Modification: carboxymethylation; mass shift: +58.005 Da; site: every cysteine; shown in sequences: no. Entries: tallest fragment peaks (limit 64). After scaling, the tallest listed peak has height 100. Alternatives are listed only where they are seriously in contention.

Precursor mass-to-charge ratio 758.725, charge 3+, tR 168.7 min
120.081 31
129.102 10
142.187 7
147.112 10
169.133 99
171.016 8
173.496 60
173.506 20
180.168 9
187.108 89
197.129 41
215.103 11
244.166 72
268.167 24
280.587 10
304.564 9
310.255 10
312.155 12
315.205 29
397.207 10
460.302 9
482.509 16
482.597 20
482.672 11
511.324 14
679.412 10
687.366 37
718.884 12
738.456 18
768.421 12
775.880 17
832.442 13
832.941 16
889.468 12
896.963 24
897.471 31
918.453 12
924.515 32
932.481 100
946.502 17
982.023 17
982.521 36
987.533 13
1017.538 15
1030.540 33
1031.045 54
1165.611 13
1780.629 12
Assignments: 147.112 is y1 +K, 244.166 is y2 +P, 315.205 is y3 +A, 511.324 is y5 +PV, 738.456 is y7 +LN, 889.468 is y8 +E(+21.98), 946.502 is y9 +G, 1017.538 is y10 +A, 832.442 is y16^2, 896.963 is y17^2 +E, 932.481 is y18^2 +A, 982.023 is y19^2 +V, 1030.540 is y20^2 +P, 687.366 is y20^3, 215.103 is b2 +DV, 312.155 is b3 +P, 129.102 is y1-H2O, 187.108 is a2, 169.133 is internal-VP-CO, 197.129 is internal-VP, 268.167 is internal-PVA, 397.207 is internal-PVAE, 120.081 is F immonium, 832.941 is y16^2+i, 897.471 is y17^2+i, 982.521 is y19^2+i, 1031.045 is y20^2+i
Candidate sequences:
1. DVPVAEEVSALFAGELNPVAPK with a sodium ion in place of a proton (+21.982 Da); the site is not settled (90%)
From protein: AP-3 complex subunit delta-1 (AP3D1, O14617); Location: 589-610; Taxon: Homo sapiens; Precursor neutral mass: 2273.153 Da

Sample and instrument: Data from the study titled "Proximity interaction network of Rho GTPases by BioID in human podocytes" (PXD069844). The sample derives from Homo sapiens. Recorded for this sample: material: immortalized podocytes, streptavidin pulldown. The peptides result from digestion with trypsin. Instrument for these spectra: Orbitrap Fusion.